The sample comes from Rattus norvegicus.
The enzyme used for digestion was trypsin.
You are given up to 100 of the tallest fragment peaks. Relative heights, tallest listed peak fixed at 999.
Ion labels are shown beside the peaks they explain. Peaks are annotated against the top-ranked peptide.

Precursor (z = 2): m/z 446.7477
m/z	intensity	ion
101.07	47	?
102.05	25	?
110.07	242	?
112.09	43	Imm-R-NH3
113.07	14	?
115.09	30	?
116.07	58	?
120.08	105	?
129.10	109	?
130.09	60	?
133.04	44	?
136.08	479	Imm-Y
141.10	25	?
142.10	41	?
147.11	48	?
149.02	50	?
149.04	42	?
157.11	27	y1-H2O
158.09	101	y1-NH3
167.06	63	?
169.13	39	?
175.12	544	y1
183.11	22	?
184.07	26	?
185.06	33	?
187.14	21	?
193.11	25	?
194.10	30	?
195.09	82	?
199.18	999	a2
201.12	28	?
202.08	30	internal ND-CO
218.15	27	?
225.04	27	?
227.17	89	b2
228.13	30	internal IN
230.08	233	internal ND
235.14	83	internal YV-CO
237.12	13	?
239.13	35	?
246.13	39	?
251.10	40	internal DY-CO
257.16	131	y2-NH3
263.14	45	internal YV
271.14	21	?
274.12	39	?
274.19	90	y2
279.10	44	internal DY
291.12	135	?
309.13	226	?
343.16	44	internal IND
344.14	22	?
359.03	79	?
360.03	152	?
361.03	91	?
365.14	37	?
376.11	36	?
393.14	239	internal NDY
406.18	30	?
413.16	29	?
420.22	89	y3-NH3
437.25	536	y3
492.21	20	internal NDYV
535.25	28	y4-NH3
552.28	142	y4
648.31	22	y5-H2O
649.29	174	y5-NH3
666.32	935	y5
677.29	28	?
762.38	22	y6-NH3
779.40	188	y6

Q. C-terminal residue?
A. Arginine (R)

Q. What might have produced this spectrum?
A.
* LINDYVR, near certain

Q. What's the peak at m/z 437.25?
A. The signal at m/z 437.25 corresponds to y3, namely the last 3 residues (YVR), charge 1+.

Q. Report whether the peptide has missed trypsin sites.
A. It has none.

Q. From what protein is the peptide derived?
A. Serine (or cysteine) peptidase inhibitor, clade A, member 3A (Serpina3a, F1M8F5), residues 167 to 173 (shared; other genes: 1).

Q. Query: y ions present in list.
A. y1, y2, y3, y4, y5 and y6.